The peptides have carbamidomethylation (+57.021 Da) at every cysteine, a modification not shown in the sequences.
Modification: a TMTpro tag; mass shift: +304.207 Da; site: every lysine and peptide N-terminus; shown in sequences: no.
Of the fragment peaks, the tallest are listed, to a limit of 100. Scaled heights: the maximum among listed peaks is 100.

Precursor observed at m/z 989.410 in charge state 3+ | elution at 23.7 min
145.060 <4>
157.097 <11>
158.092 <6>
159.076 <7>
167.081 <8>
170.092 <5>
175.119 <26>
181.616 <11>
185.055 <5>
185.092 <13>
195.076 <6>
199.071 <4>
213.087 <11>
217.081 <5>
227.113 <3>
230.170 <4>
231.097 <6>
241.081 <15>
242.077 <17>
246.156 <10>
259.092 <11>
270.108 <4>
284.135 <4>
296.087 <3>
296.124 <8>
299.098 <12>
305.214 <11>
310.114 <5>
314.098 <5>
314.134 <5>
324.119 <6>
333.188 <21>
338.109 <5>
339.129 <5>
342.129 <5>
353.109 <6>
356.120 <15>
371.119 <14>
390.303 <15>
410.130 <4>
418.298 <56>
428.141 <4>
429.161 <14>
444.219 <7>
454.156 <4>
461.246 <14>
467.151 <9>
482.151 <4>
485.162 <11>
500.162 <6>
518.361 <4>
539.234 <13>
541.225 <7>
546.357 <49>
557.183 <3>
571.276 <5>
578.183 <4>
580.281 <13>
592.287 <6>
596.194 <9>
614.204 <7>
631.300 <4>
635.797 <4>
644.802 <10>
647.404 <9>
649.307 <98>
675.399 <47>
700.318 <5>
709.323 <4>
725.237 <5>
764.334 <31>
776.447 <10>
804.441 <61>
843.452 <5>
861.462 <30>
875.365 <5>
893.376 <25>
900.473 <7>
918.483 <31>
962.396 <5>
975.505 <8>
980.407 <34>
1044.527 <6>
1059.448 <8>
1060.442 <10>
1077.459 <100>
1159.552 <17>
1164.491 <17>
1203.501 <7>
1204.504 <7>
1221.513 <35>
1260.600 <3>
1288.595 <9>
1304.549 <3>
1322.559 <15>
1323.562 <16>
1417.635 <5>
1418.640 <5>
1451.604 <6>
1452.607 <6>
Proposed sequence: LQEEGGGS[Phospho]DEEETGSPSEDGMQSAR (confidence 0.99)
Mods: phosphorylation on S8
Elemental formula: C107[13C]7H182N31[15N]2O55PS
Share of listed intensity explained: 80%
Backbone bonds with an ion: 21 of 24
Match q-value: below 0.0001
Species: Homo sapiens
Peak identities: y1 +R (175.119), y2 +A (246.156), y3 +S (333.188), y4 +Q (461.246), y5 +M (592.287), y6 +G (649.307), y7 +D (764.334), y8 +E (893.376), y9 +S (980.407), y10 +P (1077.459), y10++ (539.234), y11 +S (1164.491), y12 +G (1221.513), y13 +T (1322.559), y14 +E (1451.604), b1 +L (418.298), b2 +Q (546.357), b3 +E (675.399), b4 +E (804.441), b5 +G (861.462), b6 +G (918.483), b7 +G (975.505), y1-NH3 (158.092), y4-NH3 (444.219), y6-H2O (631.300), y8-H2O (875.365), y9-H2O (962.396), y10-H2O (1059.448), y10-NH3 (1060.442), y12-H2O (1203.501), y13-H2O (1304.549), b5-H2O (843.452), b6-H2O (900.473), b8-H3PO4 (1044.527), b9-H3PO4 (1159.552), b10-H3PO4 (1288.595), b11-H3PO4 (1417.635), a1 (390.303), a2 (518.361), a3 (647.404), a4 (776.447), GS internal (145.060), SP-CO internal (157.097), TG internal (159.076), SP-H2O internal (167.081), SP internal (185.092), SE-H2O internal (199.071), ET-H2O internal (213.087), SE internal (217.081), ET internal (231.097), EE-H2O internal (241.081), EE internal (259.092), PSE-H2O internal (296.124), PSE internal (314.134), PSED internal (429.161), cleaved tag (305.214), y12-H2O isotope (1204.504), y13 isotope (1323.562), b11-H3PO4 isotope (1418.640), y14 isotope (1452.607)

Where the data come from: Sampled organism(s): Homo sapiens. Sample details: strain: RPE1; material: cells; tmt mix: wild type and Cdh1 mutant, barasertib and untreated. Proteins were proteolysed with trypsin. Spectra were acquired by HCD fragmentation; the instrument was Orbitrap Eclipse.